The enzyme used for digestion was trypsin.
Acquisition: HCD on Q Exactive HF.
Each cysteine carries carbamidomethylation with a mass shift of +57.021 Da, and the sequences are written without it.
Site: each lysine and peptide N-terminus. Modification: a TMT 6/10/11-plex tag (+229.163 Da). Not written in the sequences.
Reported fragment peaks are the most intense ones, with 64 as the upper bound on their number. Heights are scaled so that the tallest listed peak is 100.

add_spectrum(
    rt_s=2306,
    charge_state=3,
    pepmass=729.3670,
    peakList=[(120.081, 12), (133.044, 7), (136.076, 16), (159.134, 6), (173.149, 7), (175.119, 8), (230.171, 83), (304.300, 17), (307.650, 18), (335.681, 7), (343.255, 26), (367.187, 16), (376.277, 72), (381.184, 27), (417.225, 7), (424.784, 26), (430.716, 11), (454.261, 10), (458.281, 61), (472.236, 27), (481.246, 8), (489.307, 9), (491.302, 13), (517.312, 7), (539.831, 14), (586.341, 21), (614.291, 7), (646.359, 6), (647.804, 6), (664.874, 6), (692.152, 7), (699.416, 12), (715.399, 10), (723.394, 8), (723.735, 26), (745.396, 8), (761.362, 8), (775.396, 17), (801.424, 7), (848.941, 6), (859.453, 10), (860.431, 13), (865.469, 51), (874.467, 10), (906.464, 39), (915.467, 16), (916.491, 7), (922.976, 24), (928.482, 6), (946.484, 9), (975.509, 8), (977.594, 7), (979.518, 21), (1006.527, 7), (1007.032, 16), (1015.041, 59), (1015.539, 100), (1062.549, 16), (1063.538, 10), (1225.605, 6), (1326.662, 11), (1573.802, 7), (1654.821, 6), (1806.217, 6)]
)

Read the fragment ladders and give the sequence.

The precursor at m/z 729.3670 with charge 3+ has a neutral mass of 2185.079 Da.

y ladder as read from the C-terminus, with water plus a proton (19.018) as the base:
y1 175.119: +156.101 = R
y? 517.312: +342.193 = tentatively R + W, order unknown
y? 646.359: +129.047 = E
y? 775.396: +129.037 = E
y? 874.467: +99.071 = V
y? 975.509: +101.042 = T
y? 1062.549: +87.040 = S
y? 1225.605: +163.056 = Y
y? 1326.662: +101.057 = T
MH+ - last y ion: 859.42 = a stretch of undetermined residues

b series, read from the N-terminus, starting from a proton (1.007):
b2 454.261: +453.254 = tentatively H + S, after taking off the terminal +229.16, order unknown
b3 614.291: +160.030 = C(+57.02)
b4 761.362: +147.071 = F
b5 860.431: +99.069 = V

Putting the steps together: {453.254}CFVTYSTVEE{342.193}R. This is not a full sequence.

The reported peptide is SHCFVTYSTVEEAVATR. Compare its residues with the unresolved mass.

453.254: (+229.16)-SH, 453.254 by calculation
342.193: AVAT, 342.190 by calculation
Peptide mass: 2185.068 Da (calculated).

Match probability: 99%
Peak assignments: 230.171 cleaved tag, 472.236 b6-H2O++, 381.184 b4++, 307.650 b3++, 775.396 y7, 1062.549 y10, 136.076 Imm-Y, 860.431 b5, 120.081 Imm-F, 430.716 b5++, 1326.662 y12, 874.467 y8, 454.261 b2, 481.246 b6++, 975.509 y9, 761.362 b4, 175.119 y1, 133.044 Imm-C(cam), 517.312 y5, 614.291 b3, 1225.605 y11, 646.359 y6, 647.804 b9-H2O++